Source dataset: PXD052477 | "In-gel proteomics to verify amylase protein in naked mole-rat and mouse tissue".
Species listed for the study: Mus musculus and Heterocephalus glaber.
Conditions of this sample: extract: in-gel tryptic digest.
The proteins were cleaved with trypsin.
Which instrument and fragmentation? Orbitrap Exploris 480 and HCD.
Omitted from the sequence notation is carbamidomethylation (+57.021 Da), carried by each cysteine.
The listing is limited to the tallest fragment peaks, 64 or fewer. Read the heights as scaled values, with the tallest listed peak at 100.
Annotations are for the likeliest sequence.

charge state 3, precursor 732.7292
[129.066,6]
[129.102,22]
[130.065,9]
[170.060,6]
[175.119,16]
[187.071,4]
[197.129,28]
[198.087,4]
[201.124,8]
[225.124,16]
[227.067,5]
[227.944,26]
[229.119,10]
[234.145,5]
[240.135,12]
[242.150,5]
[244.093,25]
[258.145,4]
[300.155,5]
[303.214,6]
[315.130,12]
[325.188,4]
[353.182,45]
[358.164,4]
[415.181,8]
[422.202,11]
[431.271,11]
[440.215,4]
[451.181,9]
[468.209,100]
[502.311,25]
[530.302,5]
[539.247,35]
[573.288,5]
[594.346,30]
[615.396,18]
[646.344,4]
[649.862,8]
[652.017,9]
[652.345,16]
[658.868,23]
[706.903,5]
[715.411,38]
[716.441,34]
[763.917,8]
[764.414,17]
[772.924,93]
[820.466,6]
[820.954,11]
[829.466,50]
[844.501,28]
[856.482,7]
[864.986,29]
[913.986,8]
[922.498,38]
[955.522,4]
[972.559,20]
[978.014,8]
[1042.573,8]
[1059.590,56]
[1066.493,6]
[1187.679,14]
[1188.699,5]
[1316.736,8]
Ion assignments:
- 175.119: y1
- 187.071: int(DA)
- 197.129: a2
- 201.124: int(ID-CO)
- 225.124: b2
- 229.119: int(ID)
- 240.135: int(EK-H2O)
- 242.150: int(IQ)
- 244.093: int(QD)
- 258.145: int(EK)
- 300.155: int(DAI)
- 303.214: y2
- 315.130: int(QDA)
- 325.188: a3
- 353.182: b3
- 358.164: int(DLE)
- 415.181: int(DAID)
- 431.271: y3
- 440.215: a4
- 451.181: b4-NH3
- 468.209: b4
- 502.311: y4
- 530.302: y9^2+
- 539.247: b5
- 594.346: y10^2+
- 615.396: y5
- 649.862: y11-H2O^2+
- 658.868: y11^2+
- 706.903: y12-NH3^2+
- 715.411: y12^2+
- 716.441: y6
- 763.917: y13-H2O^2+
- 764.414: y13-NH3^2+
- 772.924: y13^2+
- 820.466: y14-H2O^2+
- 820.954: y14-NH3^2+
- 829.466: y14^2+
- 844.501: y7
- 864.986: y15^2+
- 913.986: y16-NH3^2+
- 922.498: y16^2+
- 972.559: y8
- 978.014: y17-NH3^2+
- 1042.573: y9-NH3
- 1059.590: y9
- 1187.679: y10
- 1316.736: y11
Suggested sequence: (pyro)-QIQDAIDLEKSQQTLAQKR
Chance of being right: 99%
Modifications: cyclisation to pyroglutamate on the N-terminus | Chemical formula: C93H158N28O33 | Monoisotopic mass: 2195.1546 Da | Intensity explained: 87% | Bond coverage: 17 of 18 | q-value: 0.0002 | Order not shown by the fragments: Q1-I2